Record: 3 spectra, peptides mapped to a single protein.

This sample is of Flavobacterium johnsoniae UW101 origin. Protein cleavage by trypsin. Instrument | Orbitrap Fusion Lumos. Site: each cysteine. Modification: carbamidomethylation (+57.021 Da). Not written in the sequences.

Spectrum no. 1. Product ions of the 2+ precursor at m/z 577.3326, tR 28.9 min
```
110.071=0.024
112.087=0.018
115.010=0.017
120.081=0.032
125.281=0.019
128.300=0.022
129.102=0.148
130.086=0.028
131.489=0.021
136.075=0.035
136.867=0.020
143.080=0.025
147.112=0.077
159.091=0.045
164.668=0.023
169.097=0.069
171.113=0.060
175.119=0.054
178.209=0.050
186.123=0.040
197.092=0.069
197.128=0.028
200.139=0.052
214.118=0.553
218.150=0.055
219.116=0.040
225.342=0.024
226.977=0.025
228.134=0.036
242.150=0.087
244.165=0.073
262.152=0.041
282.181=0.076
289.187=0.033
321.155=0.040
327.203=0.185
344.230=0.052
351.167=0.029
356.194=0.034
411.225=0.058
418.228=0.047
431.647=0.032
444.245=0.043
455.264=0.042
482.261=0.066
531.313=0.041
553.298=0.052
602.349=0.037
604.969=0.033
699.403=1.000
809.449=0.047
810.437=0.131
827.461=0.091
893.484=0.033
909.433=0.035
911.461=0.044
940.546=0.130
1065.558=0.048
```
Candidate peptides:
1) VNLQPAIEAAK - 99%
Ion assignments:
```
110.071=0.024 "?"
112.087=0.018 "?"
115.010=0.017 "?"
120.081=0.032 "?"
125.281=0.019 "?"
128.300=0.022 "?"
129.102=0.148 "y1-H2O"
130.086=0.028 "y1-NH3"
131.489=0.021 "?"
136.075=0.035 "?"
136.867=0.020 "?"
143.080=0.025 "int AA"
147.112=0.077 "y1"
159.091=0.045 "?"
164.668=0.023 "?"
169.097=0.069 "int PA"
171.113=0.060 "?"
175.119=0.054 "?"
178.209=0.050 "?"
186.123=0.040 "a2"
197.092=0.069 "b2-NH3"
197.128=0.028 "?"
200.139=0.052 "y2-H2O"
214.118=0.553 "b2"
218.150=0.055 "y2"
219.116=0.040 "?"
225.342=0.024 "?"
226.977=0.025 "?"
228.134=0.036 "int NL"
242.150=0.087 "int LQ"
244.165=0.073 "?"
262.152=0.041 "?"
282.181=0.076 "int PAI"
289.187=0.033 "y3"
321.155=0.040 "?"
327.203=0.185 "b3"
344.230=0.052 "?"
351.167=0.029 "?"
356.194=0.034 "int NLQ"
411.225=0.058 "int PAIE"
418.228=0.047 "y4"
431.647=0.032 "?"
444.245=0.043 "?"
455.264=0.042 "b4"
482.261=0.066 "int PAIEA"
531.313=0.041 "y5"
553.298=0.052 "int PAIEAA"
602.349=0.037 "y6"
604.969=0.033 "?"
699.403=1.000 "y7"
809.449=0.047 "y8-H2O"
810.437=0.131 "y8-NH3"
827.461=0.091 "y8"
893.484=0.033 "?"
909.433=0.035 "?"
911.461=0.044 "?"
940.546=0.130 "y9"
1065.558=0.048 "?"
```

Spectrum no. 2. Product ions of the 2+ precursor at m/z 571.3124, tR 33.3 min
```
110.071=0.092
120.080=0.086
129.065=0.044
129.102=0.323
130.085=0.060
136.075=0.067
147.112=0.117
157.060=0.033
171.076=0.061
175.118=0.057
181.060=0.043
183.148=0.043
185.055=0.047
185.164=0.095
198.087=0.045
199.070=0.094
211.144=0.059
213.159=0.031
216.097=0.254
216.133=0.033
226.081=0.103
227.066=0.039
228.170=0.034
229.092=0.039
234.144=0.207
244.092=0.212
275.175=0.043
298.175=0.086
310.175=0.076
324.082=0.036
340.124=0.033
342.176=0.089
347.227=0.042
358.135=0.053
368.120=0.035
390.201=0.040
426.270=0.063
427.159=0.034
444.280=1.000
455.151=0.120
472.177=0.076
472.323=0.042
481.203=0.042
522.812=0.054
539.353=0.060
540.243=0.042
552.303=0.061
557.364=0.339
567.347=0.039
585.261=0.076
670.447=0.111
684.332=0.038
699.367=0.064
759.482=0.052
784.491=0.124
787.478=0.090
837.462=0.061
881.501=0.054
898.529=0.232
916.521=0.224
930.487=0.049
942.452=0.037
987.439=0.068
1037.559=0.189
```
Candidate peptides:
1) NENNILPLSK - 99%
Ion assignments:
```
110.071=0.092 "?"
120.080=0.086 "?"
129.065=0.044 "?"
129.102=0.323 "y1-H2O"
130.085=0.060 "y1-NH3"
136.075=0.067 "?"
147.112=0.117 "y1"
157.060=0.033 "?"
171.076=0.061 "?"
175.118=0.057 "?"
181.060=0.043 "?"
183.148=0.043 "int LP-CO"
185.055=0.047 "?"
185.164=0.095 "?"
198.087=0.045 "?"
199.070=0.094 "?"
211.144=0.059 "int LP"
213.159=0.031 "?"
216.097=0.254 "a2"
216.133=0.033 "y2-H2O"
226.081=0.103 "b2-H2O"
227.066=0.039 "b2-NH3"
228.170=0.034 "?"
229.092=0.039 "int NN"
234.144=0.207 "y2"
244.092=0.212 "b2"
275.175=0.043 "?"
298.175=0.086 "int PLS"
310.175=0.076 "?"
324.082=0.036 "?"
340.124=0.033 "b3-H2O"
342.176=0.089 "int NNI"
347.227=0.042 "y3"
358.135=0.053 "b3"
368.120=0.035 "?"
390.201=0.040 "?"
426.270=0.063 "y4-H2O"
427.159=0.034 "?"
444.280=1.000 "y4"
455.151=0.120 "b4-NH3"
472.177=0.076 "b4"
472.323=0.042 "?"
481.203=0.042 "?"
522.812=0.054 "?"
539.353=0.060 "y5-H2O"
540.243=0.042 "?"
552.303=0.061 "?"
557.364=0.339 "y5"
567.347=0.039 "?"
585.261=0.076 "b5"
670.447=0.111 "y6"
684.332=0.038 "?"
699.367=0.064 "?"
759.482=0.052 "?"
784.491=0.124 "y7"
787.478=0.090 "?"
837.462=0.061 "?"
881.501=0.054 "y8-NH3"
898.529=0.232 "y8"
916.521=0.224 "?"
930.487=0.049 "?"
942.452=0.037 "?"
987.439=0.068 "?"
1037.559=0.189 "?"
```

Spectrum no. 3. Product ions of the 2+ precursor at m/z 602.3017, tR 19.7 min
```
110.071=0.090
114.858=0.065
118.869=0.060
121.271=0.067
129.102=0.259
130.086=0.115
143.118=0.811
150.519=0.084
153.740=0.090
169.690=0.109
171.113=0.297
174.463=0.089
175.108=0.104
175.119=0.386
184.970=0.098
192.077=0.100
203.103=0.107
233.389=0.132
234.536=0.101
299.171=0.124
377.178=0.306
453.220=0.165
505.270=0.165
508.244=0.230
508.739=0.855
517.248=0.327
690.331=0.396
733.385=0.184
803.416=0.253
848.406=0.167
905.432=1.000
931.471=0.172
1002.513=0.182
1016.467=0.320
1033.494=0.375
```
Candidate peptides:
1) GIQGDDLKSDR - 99%
Ion assignments:
```
110.071=0.090 "?"
114.858=0.065 "?"
118.869=0.060 "?"
121.271=0.067 "?"
129.102=0.259 "?"
130.086=0.115 "?"
143.118=0.811 "a2"
150.519=0.084 "?"
153.740=0.090 "?"
169.690=0.109 "?"
171.113=0.297 "b2"
174.463=0.089 "?"
175.108=0.104 "?"
175.119=0.386 "y1"
184.970=0.098 "?"
192.077=0.100 "?"
203.103=0.107 "?"
233.389=0.132 "?"
234.536=0.101 "?"
299.171=0.124 "b3"
377.178=0.306 "y3"
453.220=0.165 "y8²⁺"
505.270=0.165 "y4"
508.244=0.230 "y9-H2O²⁺"
508.739=0.855 "y9-NH3²⁺"
517.248=0.327 "y9²⁺"
690.331=0.396 "?"
733.385=0.184 "y6"
803.416=0.253 "?"
848.406=0.167 "y7"
905.432=1.000 "y8"
931.471=0.172 "?"
1002.513=0.182 "?"
1016.467=0.320 "y9-NH3"
1033.494=0.375 "y9"
```
Further peaks fit a co-eluting peptide: TTAQIHTNYR/2 at m/z 602.81, with 203.103 is b2 | 690.331 is y5 | 803.416 is y6 | 931.471 is y7 | 1002.513 is y8

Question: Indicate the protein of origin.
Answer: Candidate beta-glycosidase Glycoside hydrolase family 3 (Fjoh_2042, A5FI94).

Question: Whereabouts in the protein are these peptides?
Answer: GIQGDDLKSDR (206-216), NENNILPLSK (415-424), VNLQPAIEAAK (621-631).

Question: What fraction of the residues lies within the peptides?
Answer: Coverage 4% (32/886 residues).